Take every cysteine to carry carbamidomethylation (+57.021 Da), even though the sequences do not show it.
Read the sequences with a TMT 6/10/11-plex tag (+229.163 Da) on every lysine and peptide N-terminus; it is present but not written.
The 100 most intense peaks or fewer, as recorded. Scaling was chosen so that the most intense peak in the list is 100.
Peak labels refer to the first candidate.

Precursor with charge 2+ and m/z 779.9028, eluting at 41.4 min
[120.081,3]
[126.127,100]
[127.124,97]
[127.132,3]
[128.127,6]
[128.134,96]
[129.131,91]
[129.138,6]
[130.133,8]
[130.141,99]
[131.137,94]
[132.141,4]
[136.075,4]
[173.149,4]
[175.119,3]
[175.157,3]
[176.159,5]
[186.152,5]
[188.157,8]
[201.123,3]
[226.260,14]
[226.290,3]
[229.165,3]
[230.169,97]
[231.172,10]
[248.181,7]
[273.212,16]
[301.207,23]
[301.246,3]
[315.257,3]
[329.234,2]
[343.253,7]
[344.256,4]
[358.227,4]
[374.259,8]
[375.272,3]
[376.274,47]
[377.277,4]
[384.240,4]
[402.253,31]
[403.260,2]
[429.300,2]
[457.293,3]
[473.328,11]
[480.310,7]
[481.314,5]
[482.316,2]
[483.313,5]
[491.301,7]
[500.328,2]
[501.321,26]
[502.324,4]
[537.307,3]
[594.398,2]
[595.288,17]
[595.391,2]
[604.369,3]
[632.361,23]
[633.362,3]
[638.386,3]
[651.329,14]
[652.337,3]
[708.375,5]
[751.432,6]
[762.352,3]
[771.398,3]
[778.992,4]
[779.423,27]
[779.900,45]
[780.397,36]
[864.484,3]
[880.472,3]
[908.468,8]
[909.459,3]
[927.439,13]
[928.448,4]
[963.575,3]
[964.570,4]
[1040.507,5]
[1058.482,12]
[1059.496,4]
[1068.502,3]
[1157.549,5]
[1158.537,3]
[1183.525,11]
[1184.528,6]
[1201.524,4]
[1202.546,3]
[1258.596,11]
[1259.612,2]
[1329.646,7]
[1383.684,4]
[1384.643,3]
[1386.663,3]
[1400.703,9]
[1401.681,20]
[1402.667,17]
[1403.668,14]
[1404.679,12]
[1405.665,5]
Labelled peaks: 376.274 -> y1 +K, 491.301 -> y2 +D, 651.329 -> y3 +C, 927.439 -> y5 +FE, 1058.482 -> y6 +M, 1157.549 -> y7 +V, 1258.596 -> y8 +T, 301.207 -> b1 +A, 402.253 -> b2 +T, 501.321 -> b3 +V, 632.361 -> b4 +M, 908.468 -> b6 +FE, 1068.502 -> b7 +C, 1183.525 -> b8 +D, 384.240 -> b2-H2O, 483.313 -> b3-H2O, 273.212 -> a1, 374.259 -> a2, 473.328 -> a3, 604.369 -> a4, 880.472 -> a6, 1040.507 -> a7, 779.900 -> p^2+, 201.123 -> internal TV, 120.081 -> imm(F), 230.169 -> whole tag, 126.127 -> tag reporter, 127.124 -> tag reporter, 127.132 -> tag reporter, 128.127 -> tag reporter, 128.134 -> tag reporter, 129.131 -> tag reporter, 129.138 -> tag reporter, 130.133 -> tag reporter, 130.141 -> tag reporter, 131.137 -> tag reporter, 132.141 -> tag reporter isotope, 231.172 -> whole tag isotope, 377.277 -> y1 isotope, 403.260 -> b2 isotope, 502.324 -> b3 isotope, 633.362 -> b4 isotope, 652.337 -> y3 isotope, 780.397 -> p^2+ isotope, 928.448 -> y5 isotope, 1184.528 -> b8 isotope
First choice: ATVMFECDK
How sure: 0.99
Runners-up: none found
Chemical formula: C62[13C]8H113N13[15N]2O20S2; Theoretical neutral mass: 1557.7937 Da; Error: -1.7 ppm; Matched intensity: 78%; Cleavages seen: 7 of 8; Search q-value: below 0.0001; Protein match: Membrane cofactor protein (CD46, P15529); Order taken from the database: F5-E6

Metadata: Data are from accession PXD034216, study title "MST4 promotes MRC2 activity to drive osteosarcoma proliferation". The biological material was derived from Homo sapiens. Proteins were digested with trypsin. Measured on Orbitrap Fusion (HCD).